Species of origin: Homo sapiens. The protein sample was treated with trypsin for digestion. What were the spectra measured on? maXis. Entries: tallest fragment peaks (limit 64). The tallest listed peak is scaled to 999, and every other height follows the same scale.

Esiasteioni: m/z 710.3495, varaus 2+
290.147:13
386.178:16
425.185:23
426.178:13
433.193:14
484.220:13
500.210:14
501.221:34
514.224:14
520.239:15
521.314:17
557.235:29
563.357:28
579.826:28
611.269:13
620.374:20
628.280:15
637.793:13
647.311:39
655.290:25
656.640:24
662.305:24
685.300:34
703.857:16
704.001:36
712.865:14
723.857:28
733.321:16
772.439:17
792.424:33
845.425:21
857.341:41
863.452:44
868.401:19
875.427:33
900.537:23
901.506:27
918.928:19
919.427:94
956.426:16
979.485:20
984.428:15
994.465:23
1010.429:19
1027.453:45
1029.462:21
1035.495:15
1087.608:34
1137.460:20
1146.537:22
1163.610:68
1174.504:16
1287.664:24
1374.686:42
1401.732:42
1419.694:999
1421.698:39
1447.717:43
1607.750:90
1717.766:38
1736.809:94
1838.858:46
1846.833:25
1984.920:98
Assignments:
563.357  y5
500.210  b4
685.300  b6 +NA
857.341  b8 +GD
956.426  b9 +V
1027.453  b10 +A
1174.504  b11 +F
1010.429  b10-NH3
1419.694  precursor
Best candidate: (+26)-C(cam)LAENAGDVAFVK
Chance of being right: 35%
Other contenders: none found